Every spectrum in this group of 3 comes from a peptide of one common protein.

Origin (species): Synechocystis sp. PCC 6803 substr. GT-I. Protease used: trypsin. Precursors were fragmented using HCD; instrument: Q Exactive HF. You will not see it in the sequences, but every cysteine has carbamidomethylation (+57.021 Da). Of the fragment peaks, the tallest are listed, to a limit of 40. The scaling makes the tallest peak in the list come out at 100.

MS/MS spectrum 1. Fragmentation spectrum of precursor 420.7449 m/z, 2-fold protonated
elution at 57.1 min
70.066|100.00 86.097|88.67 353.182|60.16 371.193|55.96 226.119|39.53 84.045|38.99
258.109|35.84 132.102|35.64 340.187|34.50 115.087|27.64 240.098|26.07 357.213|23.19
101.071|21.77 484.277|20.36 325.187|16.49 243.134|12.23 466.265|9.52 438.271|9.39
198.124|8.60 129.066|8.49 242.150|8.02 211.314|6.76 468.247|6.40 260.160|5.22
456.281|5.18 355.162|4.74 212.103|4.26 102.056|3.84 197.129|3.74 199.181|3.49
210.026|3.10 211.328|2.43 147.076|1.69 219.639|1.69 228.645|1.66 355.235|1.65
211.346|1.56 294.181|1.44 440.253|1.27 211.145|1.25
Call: EQLIPQL
Confidence: 0.99
Ion assignments: imm P at 70.066, imm L/I at 86.097, b3-18 at 353.182, b3 at 371.193, int. PQ at 226.119, imm E-18 at 84.045, b2 at 258.109, y1 at 132.102, y3-17 at 340.187, b2-18 at 240.098, y3 at 357.213, imm Q at 101.071, b4 at 484.277, y2-17 at 243.134, b4-18 at 466.265, int. PQ-28 at 198.124, y2-18 at 242.150, y2 at 260.160, a4 at 456.281, a1 at 102.056, int. QLI at 355.235, int. IP at 211.145

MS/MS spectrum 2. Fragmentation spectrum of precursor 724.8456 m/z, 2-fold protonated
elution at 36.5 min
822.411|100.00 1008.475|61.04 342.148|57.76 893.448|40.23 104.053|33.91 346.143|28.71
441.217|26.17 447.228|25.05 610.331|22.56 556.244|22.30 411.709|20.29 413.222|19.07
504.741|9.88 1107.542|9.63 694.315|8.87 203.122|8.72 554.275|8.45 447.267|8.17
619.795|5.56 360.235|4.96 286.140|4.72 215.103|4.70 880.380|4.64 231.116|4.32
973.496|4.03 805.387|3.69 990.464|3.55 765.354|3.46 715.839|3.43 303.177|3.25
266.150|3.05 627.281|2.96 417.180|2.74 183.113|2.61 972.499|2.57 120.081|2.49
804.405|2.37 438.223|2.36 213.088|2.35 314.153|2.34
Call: [Gln->pyro-Glu]-QVMVDAPDYSGRK
Confidence: 0.99
Ion assignments: y7 at 822.411, y9 at 1008.475, b3 at 342.148, y8 at 893.448, imm M at 104.053, int. MVD at 346.143, b4 at 441.217, y8^2+ at 447.228, y5 at 610.331, b5 at 556.244, y7^2+ at 411.709, a4 at 413.222, y9^2+ at 504.741, y10 at 1107.542, int. VM-28 at 203.122, y10^2+ at 554.275, y4 at 447.267, y11^2+ at 619.795, y3 at 360.235, int. VDA at 286.140, int. VD at 215.103, int. VM at 231.116, y7-17 at 805.387, y9-18 at 990.464, parent-18^2+ at 715.839, b6 at 627.281, int. MVDA at 417.180, a2 at 183.113, y7-18 at 804.405, y8-18^2+ at 438.223, int. PD at 213.088, a3 at 314.153

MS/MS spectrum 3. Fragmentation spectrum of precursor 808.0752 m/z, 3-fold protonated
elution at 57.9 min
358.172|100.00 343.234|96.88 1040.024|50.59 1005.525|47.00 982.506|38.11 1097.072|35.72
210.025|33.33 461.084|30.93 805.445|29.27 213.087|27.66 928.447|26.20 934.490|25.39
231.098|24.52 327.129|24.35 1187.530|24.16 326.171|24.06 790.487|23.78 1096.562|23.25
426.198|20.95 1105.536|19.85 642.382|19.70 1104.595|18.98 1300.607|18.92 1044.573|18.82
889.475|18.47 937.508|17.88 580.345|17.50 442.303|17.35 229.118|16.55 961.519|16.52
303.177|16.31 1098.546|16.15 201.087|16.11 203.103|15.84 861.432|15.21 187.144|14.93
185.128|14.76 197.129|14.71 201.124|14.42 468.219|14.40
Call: ETIDGEEFRQIVAEYAEVPVK
Confidence: 0.99
Ion assignments: y3 at 343.234, y18^2+ at 1040.024, y9 at 1005.525, y17^2+ at 982.506, y19^2+ M+1 at 1097.072, y7 at 805.445, b2-18 at 213.087, y8 at 934.490, b2 at 231.098, b10-18 at 1187.530, b3-18 at 326.171, y19^2+ at 1096.562, y6 at 642.382, y10 at 1104.595, b11-18 at 1300.607, y15^2+ at 889.475, y4 at 442.303, int. ID at 229.118, int. AE at 201.087, a2 at 203.103, int. VP at 197.129, int. ID-28 at 201.124

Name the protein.
ATP-dependent zinc metalloprotease FtsH 2 (ftsH2, Q55700).

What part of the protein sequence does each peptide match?
QVMVDAPDYSGRK (336-348), ETIDGEEFRQIVAEYAEVPVK (600-620), EQLIPQL (621-627).

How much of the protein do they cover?
Sequence coverage is 7% (41 of 627 residues).